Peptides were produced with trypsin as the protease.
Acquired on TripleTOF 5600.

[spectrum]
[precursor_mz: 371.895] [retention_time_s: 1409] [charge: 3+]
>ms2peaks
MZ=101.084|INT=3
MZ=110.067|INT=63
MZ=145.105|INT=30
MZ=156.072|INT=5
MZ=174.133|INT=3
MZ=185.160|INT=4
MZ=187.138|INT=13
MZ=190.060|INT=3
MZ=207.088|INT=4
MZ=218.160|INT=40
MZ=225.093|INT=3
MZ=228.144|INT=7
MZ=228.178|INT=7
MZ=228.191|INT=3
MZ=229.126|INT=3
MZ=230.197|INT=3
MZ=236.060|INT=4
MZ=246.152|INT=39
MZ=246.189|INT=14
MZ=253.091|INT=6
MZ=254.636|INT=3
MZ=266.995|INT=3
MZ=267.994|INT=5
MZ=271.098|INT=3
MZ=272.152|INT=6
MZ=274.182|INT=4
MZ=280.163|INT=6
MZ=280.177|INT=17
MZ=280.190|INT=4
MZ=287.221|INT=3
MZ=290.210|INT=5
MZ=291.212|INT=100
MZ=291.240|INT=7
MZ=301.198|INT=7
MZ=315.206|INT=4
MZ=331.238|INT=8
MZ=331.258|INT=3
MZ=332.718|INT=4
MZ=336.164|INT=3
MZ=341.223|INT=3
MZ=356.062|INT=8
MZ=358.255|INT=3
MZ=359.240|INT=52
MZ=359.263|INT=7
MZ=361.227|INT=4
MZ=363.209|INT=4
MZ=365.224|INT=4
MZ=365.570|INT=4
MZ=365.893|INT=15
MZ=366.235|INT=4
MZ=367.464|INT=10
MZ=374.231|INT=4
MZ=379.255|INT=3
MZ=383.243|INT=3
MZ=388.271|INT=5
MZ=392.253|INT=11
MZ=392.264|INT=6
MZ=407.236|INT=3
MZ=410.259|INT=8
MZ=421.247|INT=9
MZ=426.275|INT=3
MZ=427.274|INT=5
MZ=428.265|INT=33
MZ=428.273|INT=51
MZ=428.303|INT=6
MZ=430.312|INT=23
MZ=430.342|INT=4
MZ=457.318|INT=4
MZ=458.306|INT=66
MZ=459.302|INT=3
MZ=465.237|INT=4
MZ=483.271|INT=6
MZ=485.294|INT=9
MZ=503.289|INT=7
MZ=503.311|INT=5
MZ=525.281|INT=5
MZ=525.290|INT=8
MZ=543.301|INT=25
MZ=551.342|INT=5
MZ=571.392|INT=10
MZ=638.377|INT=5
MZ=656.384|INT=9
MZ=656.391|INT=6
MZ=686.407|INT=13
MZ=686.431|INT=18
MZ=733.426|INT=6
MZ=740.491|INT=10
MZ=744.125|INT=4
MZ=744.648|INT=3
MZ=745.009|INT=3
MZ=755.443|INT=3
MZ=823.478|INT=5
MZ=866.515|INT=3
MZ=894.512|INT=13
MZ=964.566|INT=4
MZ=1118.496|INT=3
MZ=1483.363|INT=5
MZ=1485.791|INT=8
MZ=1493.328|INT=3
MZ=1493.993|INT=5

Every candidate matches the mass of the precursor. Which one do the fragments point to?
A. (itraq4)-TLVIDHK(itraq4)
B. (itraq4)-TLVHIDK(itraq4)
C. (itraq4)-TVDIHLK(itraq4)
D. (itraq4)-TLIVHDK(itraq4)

(itraq4)-TLVIDHK(itraq4) (A). Number of matched b and y ions: 11 for A, 6 for B, 2 for C and 7 for D.

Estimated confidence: 0.90
Peak assignments:
m/z 291.21: y1
m/z 458.31: b3
m/z 359.24: b2
m/z 428.27: y2
m/z 218.16: a1
m/z 543.30: y3
m/z 430.31: a3
m/z 686.43: b5
m/z 365.89: precursor-18^3
m/z 571.39: b4
m/z 656.38: y4
m/z 525.29: y3-18
m/z 410.26: y2-18
m/z 253.09: int. DH
m/z 272.15: y3^2
m/z 638.38: y4-18
m/z 823.48: b6
m/z 755.44: y5